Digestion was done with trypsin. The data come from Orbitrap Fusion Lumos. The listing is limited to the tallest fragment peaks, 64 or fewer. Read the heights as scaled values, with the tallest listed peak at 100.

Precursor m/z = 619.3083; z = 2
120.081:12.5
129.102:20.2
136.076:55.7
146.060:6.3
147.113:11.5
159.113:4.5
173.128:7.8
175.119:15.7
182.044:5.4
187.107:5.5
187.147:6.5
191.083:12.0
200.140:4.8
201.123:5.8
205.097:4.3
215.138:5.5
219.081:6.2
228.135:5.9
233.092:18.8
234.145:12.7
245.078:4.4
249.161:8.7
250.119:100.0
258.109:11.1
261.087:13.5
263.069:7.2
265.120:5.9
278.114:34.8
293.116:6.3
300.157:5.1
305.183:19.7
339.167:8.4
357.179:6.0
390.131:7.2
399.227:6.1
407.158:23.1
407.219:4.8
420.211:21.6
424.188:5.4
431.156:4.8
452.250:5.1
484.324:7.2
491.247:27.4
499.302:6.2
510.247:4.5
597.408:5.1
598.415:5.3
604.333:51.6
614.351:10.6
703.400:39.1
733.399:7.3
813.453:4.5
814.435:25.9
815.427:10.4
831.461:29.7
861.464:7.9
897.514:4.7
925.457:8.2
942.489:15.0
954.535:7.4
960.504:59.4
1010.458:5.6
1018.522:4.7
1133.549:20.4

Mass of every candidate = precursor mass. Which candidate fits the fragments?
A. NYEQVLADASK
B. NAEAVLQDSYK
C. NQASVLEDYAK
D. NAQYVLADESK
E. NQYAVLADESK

Answer A: NYEQVLADASK. Totals of matched b and y ions: 11 for A, 1 for B, 1 for C, 2 for D and 2 for E.

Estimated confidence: secure
Ions assigned:
  129.10 y1-H2O
  136.08 immonium Y
  147.11 y1
  200.14 int(QV-CO)
  228.14 int(QV)
  234.15 y2
  250.12 a2
  258.11 int(EQ)
  261.09 b2-NH3
  265.12 int(YE-CO)
  278.11 b2
  293.12 int(YE)
  300.16 int(LAD)
  305.18 y3
  339.17 int(EQV-H2O)
  357.18 int(EQV)
  390.13 b3-NH3
  399.23 int(VLAD)
  407.16 b3
  420.21 y4
  491.25 y5
  604.33 y6
  703.40 y7
  813.45 y8-H2O
  814.44 y8-NH3
  831.46 y8
  942.49 y9-H2O
  960.50 y9